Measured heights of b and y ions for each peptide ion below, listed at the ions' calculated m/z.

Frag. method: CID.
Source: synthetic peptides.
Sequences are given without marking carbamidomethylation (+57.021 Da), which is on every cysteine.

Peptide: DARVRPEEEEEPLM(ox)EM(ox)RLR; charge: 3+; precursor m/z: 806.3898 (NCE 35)
* 288.20,6% (y2)
* 296.17,4% (y4(2+))
* 299.67,1% (b5(2+))
* 343.17,6% (b3)
* 348.20,2% (b6(2+))
* 412.72,9% (b7(2+))
* 434.21,2% (y6(2+))
* 442.24,4% (b4)
* 444.30,5% (y3)
* 477.24,15% (b8(2+))
* 539.28,100% (y8(2+))
* 541.76,20% (b9(2+))
* 591.34,22% (y4)
* 598.34,20% (b5)
* 603.80,55% (y9(2+))
* 606.29,28% (b10(2+))
* 668.32,54% (y10(2+))
* 670.81,71% (b11(2+))
* 695.39,16% (b6)
* 720.38,30% (y5)
* 732.84,98% (y11(2+))
* 775.88,20% (b13(2+))
* 797.37,44% (y12(2+))
* 824.44,28% (b7)
* 849.39,5% (b14(2+))
* 861.89,4% (y13(2+))
* 867.42,3% (y6)
* 910.41,34% (y14(2+))
* 913.91,42% (b15(2+))
* 953.48,26% (b8)
* 980.50,8% (y7)
* 987.43,4% (b16(2+))
* 988.46,8% (y15(2+))
* 1038.00,18% (y16(2+))
* 1065.48,19% (b17(2+))
* 1077.55,13% (y8)
* 1082.52,27% (b9)
* 1116.05,1% (y17(2+))
* 1122.03,7% (b18(2+))
* 1151.57,1% (y18(2+))
* 1206.60,3% (y9)
* 1211.57,28% (b10)
* 1335.64,3% (y10)
* 1340.61,25% (b11)
* 1437.66,1% (b12)
* 1464.68,2% (y11)
* 1550.74,1% (b13)
* 1593.72,1% (y12)
* 1697.78,1% (b14)
* 1826.82,1% (b15)
* 1973.86,1% (b16)

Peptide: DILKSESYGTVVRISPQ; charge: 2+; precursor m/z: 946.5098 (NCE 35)
* 331.16,3% (y3)
* 342.20,6% (b3)
* 444.25,3% (y4)
* 450.27,1% (y8(2+))
* 470.30,2% (b4)
* 497.25,1% (b9(2+))
* 557.33,5% (b5)
* 560.31,1% (y10(2+))
* 597.31,1% (b11(2+))
* 600.35,13% (y5)
* 668.35,8% (y12(2+))
* 686.37,8% (b6)
* 699.41,14% (y6)
* 711.86,3% (y13(2+))
* 724.89,6% (b13(2+))
* 773.40,7% (b7)
* 775.91,23% (y14(2+))
* 781.43,7% (b14(2+))
* 798.48,11% (y7)
* 824.95,19% (b15(2+))
* 832.45,19% (y15(2+))
* 873.48,56% (b16(2+))
* 889.00,100% (y16(2+))
* 899.53,11% (y8)
* 936.47,2% (b8)
* 956.55,20% (y9)
* 993.49,3% (b9)
* 1094.54,3% (b10)
* 1119.62,17% (y10)
* 1193.60,6% (b11)
* 1206.65,22% (y11)
* 1292.67,6% (b12)
* 1335.69,9% (y12)
* 1422.72,29% (y13)
* 1448.77,3% (b13)
* 1550.82,6% (y14)
* 1561.86,8% (b14)
* 1648.89,17% (b15)
* 1663.90,1% (y15)
* 1745.94,2% (b16)

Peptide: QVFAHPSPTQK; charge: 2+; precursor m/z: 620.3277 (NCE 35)
* 228.13,38% (b2)
* 275.17,4% (y2)
* 292.15,5% (b5(2+))
* 329.18,13% (y6(2+))
* 375.20,33% (b3)
* 376.22,60% (y3)
* 384.20,12% (b7(2+))
* 432.72,8% (b8(2+))
* 433.23,8% (y8(2+))
* 446.24,23% (b4)
* 473.27,41% (y4)
* 483.25,31% (b9(2+))
* 506.76,100% (y9(2+))
* 547.27,34% (b10(2+))
* 556.30,39% (y10(2+))
* 560.30,29% (y5)
* 657.36,11% (y6)
* 680.35,12% (b6)
* 767.38,8% (b7)
* 794.42,11% (y7)
* 864.44,53% (b8)
* 865.45,23% (y8)
* 965.48,37% (b9)
* 1012.52,63% (y9)
* 1093.54,23% (b10)
* 1111.59,14% (y10)

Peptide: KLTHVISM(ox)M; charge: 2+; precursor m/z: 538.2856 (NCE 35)
* 242.19,6% (b2)
* 290.18,1% (b5(2+))
* 297.09,19% (y2)
* 343.23,7% (b3)
* 367.17,1% (y6(2+))
* 384.13,59% (y3)
* 390.24,3% (b7(2+))
* 417.70,5% (y7(2+))
* 463.76,91% (b8(2+))
* 474.24,4% (y8(2+))
* 480.29,26% (b4)
* 497.21,52% (y4)
* 579.36,43% (b5)
* 596.28,13% (y5)
* 692.45,100% (b6)
* 733.34,19% (y6)
* 779.48,18% (b7)
* 834.38,10% (y7)
* 926.51,8% (b8)
* 947.47,7% (y8)

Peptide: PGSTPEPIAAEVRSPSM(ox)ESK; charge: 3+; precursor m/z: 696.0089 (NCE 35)
* 234.14,2% (y2)
* 242.11,1% (b3)
* 299.13,1% (y5(2+))
* 343.16,6% (b4)
* 347.66,1% (y6(2+))
* 363.19,1% (y3)
* 391.17,1% (y7(2+))
* 440.21,1% (b5)
* 469.22,1% (y8(2+))
* 510.22,1% (y4)
* 518.76,13% (y9(2+))
* 569.26,2% (b6)
* 583.28,1% (y10(2+))
* 597.25,1% (y5)
* 618.80,1% (y11(2+))
* 653.34,1% (b13(2+))
* 654.32,2% (y12(2+))
* 666.31,1% (b7)
* 710.86,1% (y13(2+))
* 745.39,1% (b15(2+))
* 759.39,16% (y14(2+))
* 779.39,1% (b8)
* 781.34,1% (y7)
* 788.90,1% (b16(2+))
* 823.91,5% (y15(2+))
* 850.43,1% (b9)
* 862.42,1% (b17(2+))
* 872.43,100% (y16(2+))
* 921.47,1% (b10)
* 922.96,10% (y17(2+))
* 926.94,8% (b18(2+))
* 937.44,1% (y8)
* 970.46,1% (b19(2+))
* 1036.51,1% (y9)
* 1050.51,3% (b11)
* 1149.58,1% (b12)
* 1165.55,1% (y10)
* 1236.59,1% (y11)
* 1307.63,1% (y12)
* 1517.76,1% (y14)

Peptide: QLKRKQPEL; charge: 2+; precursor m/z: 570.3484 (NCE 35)
* 242.15,2% (b2)
* 261.14,4% (y2)
* 358.20,89% (y3)
* 370.24,2% (b3)
* 385.73,1% (y6(2+))
* 391.75,1% (b6(2+))
* 440.28,8% (b7(2+))
* 449.78,10% (y7(2+))
* 486.26,11% (y4)
* 504.80,100% (b8(2+))
* 526.35,5% (b4)
* 614.35,7% (y5)
* 654.44,21% (b5)
* 770.45,12% (y6)
* 782.50,74% (b6)
* 879.55,1% (b7)
* 898.55,15% (y7)
* 1008.59,1% (b8)
* 1011.63,1% (y8)

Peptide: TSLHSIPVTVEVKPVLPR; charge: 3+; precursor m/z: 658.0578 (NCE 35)
* 189.09,1% (b2)
* 272.17,3% (y2)
* 291.19,4% (y5(2+))
* 302.17,2% (b3)
* 320.18,2% (b6(2+))
* 355.24,3% (y6(2+))
* 368.70,1% (b7(2+))
* 385.26,3% (y3)
* 404.77,4% (y7(2+))
* 418.24,1% (b8(2+))
* 439.23,10% (b4)
* 468.76,2% (b9(2+))
* 469.30,3% (y8(2+))
* 484.32,3% (y4)
* 518.30,4% (b10(2+))
* 518.83,5% (y9(2+))
* 526.26,11% (b5)
* 569.35,12% (y10(2+))
* 581.38,100% (y5)
* 618.89,3% (y11(2+))
* 632.35,2% (b12(2+))
* 639.35,71% (b6)
* 667.41,44% (y12(2+))
* 696.40,1% (b13(2+))
* 709.47,22% (y6)
* 723.96,18% (y13(2+))
* 736.40,1% (b7)
* 767.47,80% (y14(2+))
* 794.46,6% (b15(2+))
* 808.54,14% (y7)
* 836.00,35% (y15(2+))
* 851.00,3% (b16(2+))
* 892.54,4% (y16(2+))
* 899.53,2% (b17(2+))
* 936.51,6% (b9)
* 937.58,16% (y8)
* 1035.58,2% (b10)
* 1036.65,4% (y9)
* 1137.70,2% (y10)
* 1164.63,10% (b11)
* 1236.77,1% (y11)
* 1263.69,10% (b12)
* 1333.82,3% (y12)
* 1391.79,1% (b13)
* 1533.94,1% (y14)

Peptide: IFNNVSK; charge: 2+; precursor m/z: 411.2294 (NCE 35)
* 147.11,2% (y1)
* 234.14,8% (y2)
* 261.16,25% (b2)
* 281.15,1% (y5(2+))
* 333.21,1% (y3)
* 354.69,3% (y6(2+))
* 375.20,2% (b3)
* 447.26,4% (y4)
* 489.25,1% (b4)
* 561.30,100% (y5)
* 588.31,3% (b5)
* 675.35,2% (b6)
* 708.37,37% (y6)

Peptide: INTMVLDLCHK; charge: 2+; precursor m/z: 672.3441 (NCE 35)
* 228.13,8% (b2)
* 284.17,7% (y2)
* 329.18,19% (b3)
* 393.20,1% (y6(2+))
* 444.20,18% (y3)
* 460.22,5% (b4)
* 508.26,4% (y8(2+))
* 557.29,61% (y4)
* 558.78,59% (y9(2+))
* 559.29,33% (b5)
* 599.29,3% (b10(2+))
* 615.80,38% (y10(2+))
* 785.40,100% (y6)
* 787.40,25% (b7)
* 884.47,74% (y7)
* 900.49,5% (b8)
* 1015.51,32% (y8)
* 1060.52,3% (b9)
* 1116.55,37% (y9)
* 1197.58,9% (b10)
* 1230.60,2% (y10)

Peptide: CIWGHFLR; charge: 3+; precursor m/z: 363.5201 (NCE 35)
* 175.12,3% (y1)
* 218.14,1% (y3(2+))
* 274.12,13% (b2)
* 286.67,21% (y4(2+))
* 288.20,9% (y2)
* 315.18,29% (y5(2+))
* 327.64,14% (b5(2+))
* 401.18,2% (b6(2+))
* 408.22,100% (y6(2+))
* 435.27,22% (y3)
* 457.72,1% (b7(2+))
* 460.20,2% (b3)
* 464.76,13% (y7(2+))
* 517.22,1% (b4)
* 572.33,2% (y4)
* 629.35,3% (y5)
* 654.28,1% (b5)
* 801.35,1% (b6)
* 815.43,1% (y6)

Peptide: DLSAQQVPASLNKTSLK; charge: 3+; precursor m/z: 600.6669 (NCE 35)
* 174.12,1% (y3(2+))
* 229.12,5% (b2)
* 260.20,1% (y2)
* 316.15,2% (b3)
* 345.71,1% (y6(2+))
* 347.23,1% (y3)
* 387.19,2% (b4)
* 402.25,1% (y7(2+))
* 448.28,1% (y4)
* 481.29,1% (y9(2+))
* 515.25,2% (b5)
* 529.81,9% (y10(2+))
* 576.37,1% (y5)
* 579.35,7% (y11(2+))
* 643.30,16% (b6)
* 643.38,16% (y12(2+))
* 707.41,21% (y13(2+))
* 727.39,1% (b14(2+))
* 742.37,1% (b7)
* 742.93,22% (y14(2+))
* 770.90,1% (b15(2+))
* 786.44,100% (y15(2+))
* 827.44,2% (b16(2+))
* 839.43,1% (b8)
* 842.98,1% (y16(2+))
* 890.53,1% (y8)
* 910.46,1% (b9)
* 961.57,1% (y9)
* 997.49,1% (b10)
* 1058.62,1% (y10)
* 1110.58,1% (b11)
* 1453.76,1% (b14)

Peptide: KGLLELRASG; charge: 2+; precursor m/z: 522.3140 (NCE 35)
* 163.07,1% (y2)
* 186.12,3% (b2)
* 234.11,1% (y3)
* 252.15,1% (y5(2+))
* 271.17,1% (b5(2+))
* 299.21,9% (b3)
* 373.21,3% (y7(2+))
* 390.21,11% (y4)
* 405.76,11% (b7(2+))
* 412.29,14% (b4)
* 441.28,13% (b8(2+))
* 458.27,6% (y9(2+))
* 484.80,51% (b9(2+))
* 503.29,61% (y5)
* 541.33,12% (b5)
* 632.34,53% (y6)
* 654.42,5% (b6)
* 745.42,57% (y7)
* 810.52,2% (b7)
* 858.50,21% (y8)
* 881.56,3% (b8)
* 915.53,100% (y9)

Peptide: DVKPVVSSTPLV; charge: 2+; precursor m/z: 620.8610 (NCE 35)
* 215.10,2% (b2)
* 231.17,2% (y2)
* 319.70,1% (b6(2+))
* 328.22,63% (y3)
* 343.20,6% (b3)
* 363.21,1% (b7(2+))
* 429.27,9% (y4)
* 440.25,4% (b4)
* 457.25,1% (b9(2+))
* 505.78,5% (b10(2+))
* 513.81,18% (y10(2+))
* 516.30,3% (y5)
* 539.32,7% (b5)
* 562.32,27% (b11(2+))
* 603.33,85% (y6)
* 638.39,47% (b6)
* 702.40,6% (y7)
* 725.42,10% (b7)
* 801.47,1% (y8)
* 812.45,9% (b8)
* 898.52,40% (y9)
* 913.50,100% (b9)
* 1010.55,1% (b10)
* 1026.62,9% (y10)
* 1123.64,4% (b11)
* 1125.69,1% (y11)